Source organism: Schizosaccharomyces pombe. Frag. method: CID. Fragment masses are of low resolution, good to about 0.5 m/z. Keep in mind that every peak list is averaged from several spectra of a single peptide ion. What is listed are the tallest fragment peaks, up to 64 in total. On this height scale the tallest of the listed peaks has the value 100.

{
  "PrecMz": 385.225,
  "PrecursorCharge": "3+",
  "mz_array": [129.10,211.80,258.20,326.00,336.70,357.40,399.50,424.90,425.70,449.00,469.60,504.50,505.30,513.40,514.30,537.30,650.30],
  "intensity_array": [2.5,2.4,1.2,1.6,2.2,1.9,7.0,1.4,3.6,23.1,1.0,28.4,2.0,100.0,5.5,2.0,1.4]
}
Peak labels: {"513.40": "y9 2+", "537.30": "b5", "399.50": "b7 2+ +IF", "129.10": "y1-H2O", "504.50": "y4 or b9 2+"}
Possible identities:
1. KSSYAIFIPK (0.99)
Modified residues: none; Elemental formula: C56H88N12O14; Calculated mass: 1152.6543 Da; Share of listed intensity explained: 75%; From protein: DIS3-like exonuclease 2 (dis32, O14040); Location: 329-338; Organism: Schizosaccharomyces pombe